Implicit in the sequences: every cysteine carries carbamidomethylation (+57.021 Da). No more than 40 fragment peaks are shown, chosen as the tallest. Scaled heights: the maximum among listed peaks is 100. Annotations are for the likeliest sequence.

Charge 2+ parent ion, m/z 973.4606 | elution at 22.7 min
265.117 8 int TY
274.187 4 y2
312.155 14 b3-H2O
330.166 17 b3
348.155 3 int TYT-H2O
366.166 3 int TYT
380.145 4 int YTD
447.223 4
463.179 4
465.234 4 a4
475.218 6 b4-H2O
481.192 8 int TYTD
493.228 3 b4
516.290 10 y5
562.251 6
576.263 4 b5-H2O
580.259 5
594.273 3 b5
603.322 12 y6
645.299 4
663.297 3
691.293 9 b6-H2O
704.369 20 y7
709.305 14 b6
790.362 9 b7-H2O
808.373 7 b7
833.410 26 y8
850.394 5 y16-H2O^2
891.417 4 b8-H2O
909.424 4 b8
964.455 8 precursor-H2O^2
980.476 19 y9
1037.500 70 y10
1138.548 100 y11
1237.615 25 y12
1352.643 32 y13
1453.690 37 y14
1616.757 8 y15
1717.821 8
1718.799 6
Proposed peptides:
* VETYTDVTGFETSGGQVR (almost certain, 99%)
PTMs: none; Molecular formula: C83H128N22O32; Precursor mass error: +0.1 ppm; Explained intensity: 93%; Bond coverage: 12 of 17; Protein: Sarcosine oxidase, beta subunit family protein (MXAN_3963, Q1D5D0); Location: 282-299; Precursor neutral mass: 1944.907 Da

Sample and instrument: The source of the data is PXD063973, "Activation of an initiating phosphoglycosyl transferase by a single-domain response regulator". The material is from Myxococcus xanthus DK 1622. Experimental condition: strain: DK1622 background; material: cells. Proteins were cut into peptides with trypsin. Spectra were recorded on Orbitrap Exploris 480 using HCD fragmentation.